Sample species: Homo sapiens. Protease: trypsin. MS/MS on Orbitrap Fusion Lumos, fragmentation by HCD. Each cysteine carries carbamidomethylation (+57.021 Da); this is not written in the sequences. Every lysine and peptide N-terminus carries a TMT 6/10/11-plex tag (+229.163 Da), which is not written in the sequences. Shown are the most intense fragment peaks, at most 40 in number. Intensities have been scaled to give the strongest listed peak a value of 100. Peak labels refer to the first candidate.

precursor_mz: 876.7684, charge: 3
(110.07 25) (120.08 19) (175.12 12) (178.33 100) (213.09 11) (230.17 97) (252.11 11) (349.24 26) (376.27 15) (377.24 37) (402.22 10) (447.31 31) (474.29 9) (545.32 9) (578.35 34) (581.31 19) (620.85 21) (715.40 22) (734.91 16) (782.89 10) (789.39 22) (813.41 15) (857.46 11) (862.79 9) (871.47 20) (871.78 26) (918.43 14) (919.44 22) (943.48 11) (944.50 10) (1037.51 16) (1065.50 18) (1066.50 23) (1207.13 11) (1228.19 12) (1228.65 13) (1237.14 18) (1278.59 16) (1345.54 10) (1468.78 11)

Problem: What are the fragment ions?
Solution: 230.17 -> intact tag, 377.24 -> b1+, 578.35 -> y3+, 447.31 -> y2+, 349.24 -> a1+, 110.07 -> imm. H, 1066.50 -> b7+ 13C, 789.39 -> b5+, 715.40 -> y4+, 120.08 -> imm. F, 1065.50 -> b7+, 1037.51 -> a7+, 376.27 -> y1+, 918.43 -> b6+, 545.32 -> b3+, 474.29 -> b2+

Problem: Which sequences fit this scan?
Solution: FPAEDEFPDLSAHNNHMAK (very high)

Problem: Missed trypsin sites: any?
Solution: There are none.

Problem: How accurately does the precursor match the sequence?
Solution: By calculation the m/z is 876.7687, which means an error of -0.4 ppm.

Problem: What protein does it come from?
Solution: Creatine kinase B-type (CKB, P12277), residues 14 to 32.

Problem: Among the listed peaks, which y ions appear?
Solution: y1, y2, y3 and y4.